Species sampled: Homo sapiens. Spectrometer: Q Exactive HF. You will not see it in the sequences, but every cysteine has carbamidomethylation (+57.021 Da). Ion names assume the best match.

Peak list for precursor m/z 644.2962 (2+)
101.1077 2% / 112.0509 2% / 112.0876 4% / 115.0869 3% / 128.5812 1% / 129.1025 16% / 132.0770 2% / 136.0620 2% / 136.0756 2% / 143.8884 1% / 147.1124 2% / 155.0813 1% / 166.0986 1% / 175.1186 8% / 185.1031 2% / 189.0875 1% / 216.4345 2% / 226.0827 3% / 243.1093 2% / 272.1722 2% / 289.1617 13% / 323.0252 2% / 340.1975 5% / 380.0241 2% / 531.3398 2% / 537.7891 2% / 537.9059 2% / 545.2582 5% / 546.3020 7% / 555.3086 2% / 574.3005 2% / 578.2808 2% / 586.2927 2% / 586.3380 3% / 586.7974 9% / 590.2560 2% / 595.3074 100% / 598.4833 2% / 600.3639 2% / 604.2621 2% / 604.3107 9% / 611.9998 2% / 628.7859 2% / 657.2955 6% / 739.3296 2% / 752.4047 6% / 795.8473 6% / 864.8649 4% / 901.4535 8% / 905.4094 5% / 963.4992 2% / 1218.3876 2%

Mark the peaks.
175.1186 is y1 +R, 289.1617 is y3 +GG, 590.2560 is y6 +EGD, 531.3398 is b4, 905.4094 is y9-H3PO4, 600.3639 is b5-H3PO4, 901.4535 is b8-H3PO4, 101.1077 is a1, 595.3074 is parent-H3PO4^2, 112.0876 is immonium R-NH3

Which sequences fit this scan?
KRFVS(ph)EGDGGR
Probability correct: 0.99

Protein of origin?
Programmed cell death protein 4 (PDCD4, Q53EL6), residues 453 to 463.

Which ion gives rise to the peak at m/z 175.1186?
The peak at m/z 175.1186 belongs to y1, i.e. the last residue (R), charge 1+.

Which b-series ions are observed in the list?
b4.